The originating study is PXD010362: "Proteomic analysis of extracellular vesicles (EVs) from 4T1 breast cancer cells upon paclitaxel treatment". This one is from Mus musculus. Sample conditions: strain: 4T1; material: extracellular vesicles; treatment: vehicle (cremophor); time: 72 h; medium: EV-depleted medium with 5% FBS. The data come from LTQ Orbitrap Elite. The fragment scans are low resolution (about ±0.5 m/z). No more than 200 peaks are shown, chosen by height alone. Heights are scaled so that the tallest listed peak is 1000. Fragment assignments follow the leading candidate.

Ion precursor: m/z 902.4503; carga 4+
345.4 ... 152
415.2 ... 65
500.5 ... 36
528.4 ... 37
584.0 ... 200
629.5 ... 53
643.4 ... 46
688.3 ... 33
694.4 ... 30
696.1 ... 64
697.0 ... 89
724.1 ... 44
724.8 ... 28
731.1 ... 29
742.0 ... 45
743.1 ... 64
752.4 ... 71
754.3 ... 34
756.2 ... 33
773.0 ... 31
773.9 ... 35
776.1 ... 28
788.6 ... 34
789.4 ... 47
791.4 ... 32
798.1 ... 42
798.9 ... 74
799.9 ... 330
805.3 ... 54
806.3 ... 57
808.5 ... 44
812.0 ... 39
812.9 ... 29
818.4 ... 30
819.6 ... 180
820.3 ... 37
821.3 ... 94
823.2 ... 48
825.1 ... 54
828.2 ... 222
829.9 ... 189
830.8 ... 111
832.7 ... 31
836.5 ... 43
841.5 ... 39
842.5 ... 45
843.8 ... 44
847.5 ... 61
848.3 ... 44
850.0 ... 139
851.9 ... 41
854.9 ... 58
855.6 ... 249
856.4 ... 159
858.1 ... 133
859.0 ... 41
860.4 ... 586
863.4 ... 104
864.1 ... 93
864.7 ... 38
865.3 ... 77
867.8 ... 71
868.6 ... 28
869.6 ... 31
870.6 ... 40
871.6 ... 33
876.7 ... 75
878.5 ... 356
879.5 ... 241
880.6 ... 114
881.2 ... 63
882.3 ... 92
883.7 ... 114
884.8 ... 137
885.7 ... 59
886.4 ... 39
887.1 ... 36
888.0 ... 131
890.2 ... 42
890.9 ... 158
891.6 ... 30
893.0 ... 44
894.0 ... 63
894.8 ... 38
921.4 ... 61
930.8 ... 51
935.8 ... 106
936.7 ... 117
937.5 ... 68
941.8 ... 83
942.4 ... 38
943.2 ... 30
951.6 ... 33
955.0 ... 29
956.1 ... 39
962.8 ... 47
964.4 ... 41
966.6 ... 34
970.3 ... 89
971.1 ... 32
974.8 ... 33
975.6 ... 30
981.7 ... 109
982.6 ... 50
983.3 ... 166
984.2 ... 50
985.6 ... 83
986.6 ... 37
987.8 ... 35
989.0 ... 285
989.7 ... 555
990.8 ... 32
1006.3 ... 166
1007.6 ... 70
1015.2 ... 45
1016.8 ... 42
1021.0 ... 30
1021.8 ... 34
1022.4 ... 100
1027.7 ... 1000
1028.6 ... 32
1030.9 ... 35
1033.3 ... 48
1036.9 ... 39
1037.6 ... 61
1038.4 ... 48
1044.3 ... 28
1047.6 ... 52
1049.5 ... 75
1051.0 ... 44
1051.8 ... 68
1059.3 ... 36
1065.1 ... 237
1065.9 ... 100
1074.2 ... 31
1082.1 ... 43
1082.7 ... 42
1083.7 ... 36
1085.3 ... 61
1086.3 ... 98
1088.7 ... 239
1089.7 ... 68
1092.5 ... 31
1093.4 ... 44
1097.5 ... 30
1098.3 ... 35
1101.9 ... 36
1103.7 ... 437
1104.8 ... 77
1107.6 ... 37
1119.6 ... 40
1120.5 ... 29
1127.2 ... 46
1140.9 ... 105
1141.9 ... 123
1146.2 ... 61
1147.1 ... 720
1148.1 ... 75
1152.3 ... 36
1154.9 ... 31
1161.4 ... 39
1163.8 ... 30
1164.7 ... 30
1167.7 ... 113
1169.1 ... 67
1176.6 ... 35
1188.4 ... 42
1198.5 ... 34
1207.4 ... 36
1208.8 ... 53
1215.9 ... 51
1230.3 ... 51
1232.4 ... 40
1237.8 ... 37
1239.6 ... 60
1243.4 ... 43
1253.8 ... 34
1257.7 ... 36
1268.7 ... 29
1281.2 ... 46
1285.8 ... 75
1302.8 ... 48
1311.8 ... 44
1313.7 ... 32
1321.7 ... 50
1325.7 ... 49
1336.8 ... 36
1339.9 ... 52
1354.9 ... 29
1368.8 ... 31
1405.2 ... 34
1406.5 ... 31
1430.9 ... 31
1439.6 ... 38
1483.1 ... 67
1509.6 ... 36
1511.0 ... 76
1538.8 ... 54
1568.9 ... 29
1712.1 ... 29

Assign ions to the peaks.
1027.7: y(28)+++, 860.4: y(8)-H2O+, 1103.7: y(30)+++, 878.5: y(8)+, 799.9: y(15)++, 989.0: y(27)+++, 879.5: y(8)+ M+1, 1065.1: y(29)+++, 819.6: b(15)++, 1006.3: y(9)+, 890.9: y(24)+++, 345.4: y(3)+, 1141.9: y(21)++, 863.4: y(16)++, 941.8: b(17)++, 985.6: y(18)++, 415.2: b(4)+, 1325.7: b(12)+, 643.4: b(6)+

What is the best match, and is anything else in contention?
AVEDIDGTHVC(cam)QLAKEDQGGNIHLKPSFSDGLR, very strong, 99%

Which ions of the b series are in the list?
b4, b6, b12, b15 and b17.